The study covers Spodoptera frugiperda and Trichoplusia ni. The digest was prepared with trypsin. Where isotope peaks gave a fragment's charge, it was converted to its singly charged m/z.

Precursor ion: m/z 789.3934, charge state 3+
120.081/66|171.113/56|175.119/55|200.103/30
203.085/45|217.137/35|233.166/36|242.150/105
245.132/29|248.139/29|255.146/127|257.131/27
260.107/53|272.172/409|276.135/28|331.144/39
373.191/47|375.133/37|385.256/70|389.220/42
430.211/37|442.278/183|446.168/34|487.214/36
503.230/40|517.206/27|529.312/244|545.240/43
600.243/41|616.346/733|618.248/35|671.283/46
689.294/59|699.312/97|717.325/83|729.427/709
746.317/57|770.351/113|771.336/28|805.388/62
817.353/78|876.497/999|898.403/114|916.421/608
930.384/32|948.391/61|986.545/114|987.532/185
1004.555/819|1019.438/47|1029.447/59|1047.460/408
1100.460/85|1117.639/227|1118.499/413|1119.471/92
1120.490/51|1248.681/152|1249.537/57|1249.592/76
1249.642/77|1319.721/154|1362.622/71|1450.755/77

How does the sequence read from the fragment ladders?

At charge 3+, a precursor m/z of 789.3934 gives a neutral mass of 2365.158 Da.

Take water plus a proton (19.018) as the start and read the y series from the C-terminus:
y1 175.119: +156.101 = R
y2 272.172: +97.053 = P
y3 385.256: +113.084 = L/I
y4 442.278: +57.022 = G
y5 529.312: +87.034 = S
y6 616.346: +87.034 = S
y7 729.427: +113.081 = L/I
y8 876.497: +147.070 = F
y9 1004.555: +128.058 = Q
y10 1117.639: +113.084 = L/I
y11 1248.681: +131.042 = M
y12 1319.721: +71.040 = A
y13 1450.755: +131.034 = M
Spacing between the final y ion and MH+: 915.41 = a gap, left open

b series | from N-terminus | start H+ (1.007):
b2 171.113: +170.106 = a gap that could be A + V, or G + L/I
b4 430.211: +259.098 = a gap that could be C(+57.02) + V, or M + Q
b5 545.240: +115.029 = D
b7 717.325: +172.085 = a gap that could be A + T
b9 916.421: +199.096 = a gap that could be A + Q
b10 1047.460: +131.039 = M
b11 1118.499: +71.039 = A
b12 1249.537: +131.038 = M
b13 1362.622: +113.085 = L/I

These singly charged ions give only part of the sequence: [170.106 Da][259.098 Da]D[172.085 Da][199.096 Da]MAMLQFLSSGLPR. L stands for leucine or isoleucine, which have the same mass.

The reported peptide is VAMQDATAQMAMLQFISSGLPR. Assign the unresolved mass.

VA accounts for the 170.106 gap (calc. 170.106).
MQ accounts for the 259.098 gap (calc. 259.099).
AT accounts for the 172.085 gap (calc. 172.085).
AQ accounts for the 199.096 gap (calc. 199.096).
Calculated mass 2365.159 Da; observed 2365.158 Da.

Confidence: 0.99
Identified fragments: Imm-F (120.081), b2 (171.113), y1 (175.119), internal-AQ (200.103), internal-AM (203.085), internal-ML-CO (217.137), internal-LQ (242.150), internal-ML (245.132), internal-QF-CO (248.139), y2-NH3 (255.146), internal-MQ (260.107), y2 (272.172), internal-QF (276.135), internal-AMQ (331.144), internal-MLQ (373.191), internal-MQD (375.133), y3 (385.256), internal-LQF (389.220), b4 (430.211), y4 (442.278), internal-AMQD (446.168), y5 (529.312), b5 (545.240), y6 (616.346), b7-H2O (699.312), b7 (717.325), y7 (729.427), b8-H2O (770.351), b8-NH3 (771.336), y8 (876.497), b9-H2O (898.403), b9 (916.421), y9-H2O (986.545), y9-NH3 (987.532), y9 (1004.555), b10-H2O (1029.447), b10 (1047.460), y10 (1117.639), b11 (1118.499), y11 (1248.681), b12 (1249.537), y12 (1319.721), b13 (1362.622), y13 (1450.755)